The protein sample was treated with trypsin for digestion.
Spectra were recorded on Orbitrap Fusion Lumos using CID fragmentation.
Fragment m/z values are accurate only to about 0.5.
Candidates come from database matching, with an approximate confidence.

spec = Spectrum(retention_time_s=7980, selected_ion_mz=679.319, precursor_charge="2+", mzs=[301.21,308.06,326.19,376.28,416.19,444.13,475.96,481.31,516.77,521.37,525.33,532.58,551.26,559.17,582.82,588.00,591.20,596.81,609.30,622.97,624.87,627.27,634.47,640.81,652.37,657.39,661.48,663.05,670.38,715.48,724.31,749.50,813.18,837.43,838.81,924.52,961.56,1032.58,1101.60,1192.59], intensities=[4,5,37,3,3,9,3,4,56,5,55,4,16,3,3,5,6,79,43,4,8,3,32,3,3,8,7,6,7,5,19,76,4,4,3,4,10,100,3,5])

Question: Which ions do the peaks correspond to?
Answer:
326.19,y2
609.30,y5
724.31,y6
837.43,y7
521.37,b2
634.47,b3
749.50,b4
961.56,b6
1032.58,b7
1192.59,b8
591.20,y5-H2O
670.38,precursor-H2O++

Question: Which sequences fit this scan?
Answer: {"[TMT6plex]-YQIDPDAC[Carbamidomethyl]F": "99%"}

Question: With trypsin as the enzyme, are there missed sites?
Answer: Zero missed sites.

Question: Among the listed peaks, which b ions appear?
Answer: b2, b3, b4, b6, b7 and b8.